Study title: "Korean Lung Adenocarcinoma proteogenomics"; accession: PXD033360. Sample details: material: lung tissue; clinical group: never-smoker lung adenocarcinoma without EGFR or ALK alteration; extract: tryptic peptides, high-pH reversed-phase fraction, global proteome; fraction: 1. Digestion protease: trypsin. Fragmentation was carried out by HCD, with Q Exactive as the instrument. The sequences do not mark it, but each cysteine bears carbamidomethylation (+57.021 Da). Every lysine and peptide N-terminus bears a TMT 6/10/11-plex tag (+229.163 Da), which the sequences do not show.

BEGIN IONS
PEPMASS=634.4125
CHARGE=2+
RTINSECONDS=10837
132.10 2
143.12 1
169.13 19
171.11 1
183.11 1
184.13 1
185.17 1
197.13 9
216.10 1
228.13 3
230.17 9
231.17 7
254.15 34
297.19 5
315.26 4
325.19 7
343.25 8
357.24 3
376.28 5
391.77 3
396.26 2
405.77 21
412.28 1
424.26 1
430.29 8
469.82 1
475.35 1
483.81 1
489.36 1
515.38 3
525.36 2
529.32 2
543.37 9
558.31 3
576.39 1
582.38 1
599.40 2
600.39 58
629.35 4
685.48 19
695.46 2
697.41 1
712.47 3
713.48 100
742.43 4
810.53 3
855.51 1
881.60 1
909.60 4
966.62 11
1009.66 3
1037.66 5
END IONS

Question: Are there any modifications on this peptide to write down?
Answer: The answer is no.

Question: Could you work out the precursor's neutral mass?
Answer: That works out to 1266.810 Da: (m/z − 1.00728) × 2.

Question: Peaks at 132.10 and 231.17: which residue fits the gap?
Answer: The peaks are 99.07 apart, matching valine (V) with residue mass 99.07.

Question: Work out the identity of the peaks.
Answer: 132.10 = y1; 143.12 = internal LG-CO; 169.13 = internal PV-CO; 171.11 = internal LG; 197.13 = internal PV; 228.13 = internal VGA; 230.17 = tag ion; 231.17 = y2; 254.15 = internal PVG; 315.26 = a1; 325.19 = internal PVGA; 343.25 = b1; 412.28 = b2-H2O; 424.26 = internal PVGAV; 430.29 = b2; 515.38 = a3; 525.36 = b3-H2O; 543.37 = b3; 582.38 = b4-H2O; 600.39 = b4; 685.48 = a5; 695.46 = b5-H2O; 713.48 = b5; 810.53 = b6; 881.60 = a7; 909.60 = b7; 966.62 = b8; 1009.66 = a9; 1037.66 = b9

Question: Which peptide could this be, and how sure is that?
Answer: ISLGLPVGAVI
Probability: 0.99
Competing matches: -

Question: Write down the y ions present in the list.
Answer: y1 and y2.

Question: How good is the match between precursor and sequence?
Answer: m/z calculated: 634.4130. Resulting error: -0.8 ppm.